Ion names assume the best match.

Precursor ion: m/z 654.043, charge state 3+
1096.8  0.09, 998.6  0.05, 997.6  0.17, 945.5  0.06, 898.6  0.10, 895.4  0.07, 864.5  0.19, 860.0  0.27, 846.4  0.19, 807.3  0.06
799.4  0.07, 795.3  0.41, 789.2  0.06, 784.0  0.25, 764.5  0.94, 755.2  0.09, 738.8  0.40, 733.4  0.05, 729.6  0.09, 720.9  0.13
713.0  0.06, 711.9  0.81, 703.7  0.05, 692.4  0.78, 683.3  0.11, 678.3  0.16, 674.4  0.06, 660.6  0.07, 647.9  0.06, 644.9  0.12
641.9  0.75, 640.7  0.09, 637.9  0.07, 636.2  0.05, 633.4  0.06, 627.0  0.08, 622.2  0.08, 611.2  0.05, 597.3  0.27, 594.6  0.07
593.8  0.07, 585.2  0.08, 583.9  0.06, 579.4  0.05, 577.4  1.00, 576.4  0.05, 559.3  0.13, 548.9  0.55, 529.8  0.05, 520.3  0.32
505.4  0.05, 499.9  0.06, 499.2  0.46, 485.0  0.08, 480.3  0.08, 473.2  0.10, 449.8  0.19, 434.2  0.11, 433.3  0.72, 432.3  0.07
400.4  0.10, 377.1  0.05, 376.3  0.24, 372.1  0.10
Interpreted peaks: 376.3 (y_1) | 433.3 (y_2) | 520.3 (y_3) | 577.4 (y_4) | 678.3 (y_5) | 864.5 (y_7) | 473.2 (b_2) | 799.4 (b_5) | 400.4 (b_5 2+) | 898.6 (b_6) | 449.8 (b_6 2+) | 997.6 (b_7) | 499.2 (b_7 2+) | 1096.8 (b_8) | 548.9 (b_8 2+) | 641.9 (b_10 2+) | 692.4 (b_11 2+) | 720.9 (b_12 2+) | 764.5 (b_13 2+) | 559.3 (y_4-H2O) | 846.4 (y_7-H2O) | 945.5 (y_8-H2O) | 711.9 (b_12-H2O 2+) | 784.0 (b_14-H2O 2+) | 683.3 (b_4-NH3 or b_11-H2O 2+) | 377.1 (y_1 iso1) | 434.2 (y_2 iso1) | 998.6 (b_7 iso1)
Peptide candidates:
1. (+229.16)-ENQVVVVVGETGSGK(+229.16) - 99%
PTMs: a TMT 6/10/11-plex tag on the N-terminus and a TMT 6/10/11-plex tag on K15 | Explained intensity: 71% | Bonds covered: 10 of 14 | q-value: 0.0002

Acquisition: This sample is of Paratrimastix pyriformis origin. Proteins were subjected to digestion with trypsin. The peptide ions were fragmented by CID; the mass spectrometer was Orbitrap Fusion. Expect fragment mass errors of up to 0.5 m/z.